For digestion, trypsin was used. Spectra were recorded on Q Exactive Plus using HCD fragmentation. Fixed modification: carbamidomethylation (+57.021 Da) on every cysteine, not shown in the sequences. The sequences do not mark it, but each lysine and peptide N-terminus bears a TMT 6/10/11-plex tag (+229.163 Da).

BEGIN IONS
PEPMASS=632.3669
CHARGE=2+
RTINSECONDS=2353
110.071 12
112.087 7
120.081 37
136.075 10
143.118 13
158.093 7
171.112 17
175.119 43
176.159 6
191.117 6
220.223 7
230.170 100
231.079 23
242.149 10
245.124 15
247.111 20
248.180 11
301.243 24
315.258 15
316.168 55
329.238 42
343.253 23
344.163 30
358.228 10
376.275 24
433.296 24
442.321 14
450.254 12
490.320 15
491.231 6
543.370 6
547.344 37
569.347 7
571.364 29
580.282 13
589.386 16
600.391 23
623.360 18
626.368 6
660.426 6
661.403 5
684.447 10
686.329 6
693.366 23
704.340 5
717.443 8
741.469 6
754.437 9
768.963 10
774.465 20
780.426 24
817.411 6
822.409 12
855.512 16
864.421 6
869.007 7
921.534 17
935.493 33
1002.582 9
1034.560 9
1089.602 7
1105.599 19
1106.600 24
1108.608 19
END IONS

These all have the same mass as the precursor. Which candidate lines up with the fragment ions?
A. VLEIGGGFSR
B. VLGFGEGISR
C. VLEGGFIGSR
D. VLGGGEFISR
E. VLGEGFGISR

Chosen: A (VLEIGGGFSR). Series b and y, matched ions: 13 for A, 7 for B, 9 for C, 7 for D and 7 for E.

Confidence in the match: confident, 99%
Explained peaks: 230.170 whole tag, 175.119 y1, 329.238 b1, 120.081 imm F, 935.493 y9, 571.364 b3, 301.243 a1, 693.366 y7, 623.360 parent-H2O^2, 855.512 b7, 245.124 y2-NH3, 442.321 b2, 580.282 y6, 822.409 y8, 684.447 b4, 1002.582 b8, 158.093 y1-NH3, 112.087 imm R-NH3, 1089.602 b9, 741.469 b5, 543.370 a3